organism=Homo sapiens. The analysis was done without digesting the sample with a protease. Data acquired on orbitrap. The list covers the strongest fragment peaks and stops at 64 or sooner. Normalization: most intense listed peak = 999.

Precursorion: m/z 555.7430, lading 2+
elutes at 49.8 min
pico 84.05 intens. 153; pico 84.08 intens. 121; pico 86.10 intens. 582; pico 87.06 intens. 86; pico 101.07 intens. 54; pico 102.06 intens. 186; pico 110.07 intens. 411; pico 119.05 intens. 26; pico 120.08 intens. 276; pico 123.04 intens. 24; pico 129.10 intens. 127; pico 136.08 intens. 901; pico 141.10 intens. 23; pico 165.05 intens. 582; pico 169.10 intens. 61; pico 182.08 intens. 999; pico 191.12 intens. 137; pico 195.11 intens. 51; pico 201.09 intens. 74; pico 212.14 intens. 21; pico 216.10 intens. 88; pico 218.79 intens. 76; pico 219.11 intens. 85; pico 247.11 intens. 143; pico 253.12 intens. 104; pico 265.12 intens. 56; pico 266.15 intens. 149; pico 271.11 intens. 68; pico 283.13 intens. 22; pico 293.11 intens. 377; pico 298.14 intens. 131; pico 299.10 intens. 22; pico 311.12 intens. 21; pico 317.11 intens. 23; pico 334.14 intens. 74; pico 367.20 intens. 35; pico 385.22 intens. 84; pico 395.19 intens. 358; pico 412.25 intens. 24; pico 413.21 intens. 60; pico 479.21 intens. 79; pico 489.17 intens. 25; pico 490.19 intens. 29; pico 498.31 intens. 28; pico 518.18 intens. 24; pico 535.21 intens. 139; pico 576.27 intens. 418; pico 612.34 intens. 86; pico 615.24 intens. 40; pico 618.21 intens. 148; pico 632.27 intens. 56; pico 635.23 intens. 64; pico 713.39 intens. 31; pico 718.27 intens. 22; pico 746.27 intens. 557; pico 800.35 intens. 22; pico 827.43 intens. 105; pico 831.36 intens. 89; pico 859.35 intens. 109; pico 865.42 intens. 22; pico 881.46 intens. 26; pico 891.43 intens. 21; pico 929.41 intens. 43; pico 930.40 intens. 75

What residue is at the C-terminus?
Tyrosine, Y.

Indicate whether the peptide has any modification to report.
Nope.

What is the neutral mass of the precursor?
Take the m/z, subtract 1.00728, multiply what remains by 2, and you get 1109.471 Da.

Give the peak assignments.
84.05	E-H2O immonium
87.06	N immonium
102.06	E immonium
120.08	F immonium
136.08	Y immonium
141.10	internal PA-CO
169.10	internal PA
182.08	y1
191.12	a2
195.11	internal PP
201.09	internal AE
219.11	b2
266.15	internal PPA
293.11	y2-H2O
298.14	internal PAE
299.10	internal DSN-H2O
311.12	y2
317.11	internal DSN
334.14	b3
395.19	internal PPAE
479.21	y4
518.18	b5-NH3
535.21	b5
576.27	y5
615.24	b6-NH3
632.27	b6
800.35	b8
929.41	b9

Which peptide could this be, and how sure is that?
FADSNPPAEY
Assignment confidence: almost certain, 99%
Other contenders: none close
Likely also present: RLDINTNTY (2+, m/z 555.29): y2 283.13, b3 385.22, b4 498.31, b6 713.39, b7 827.43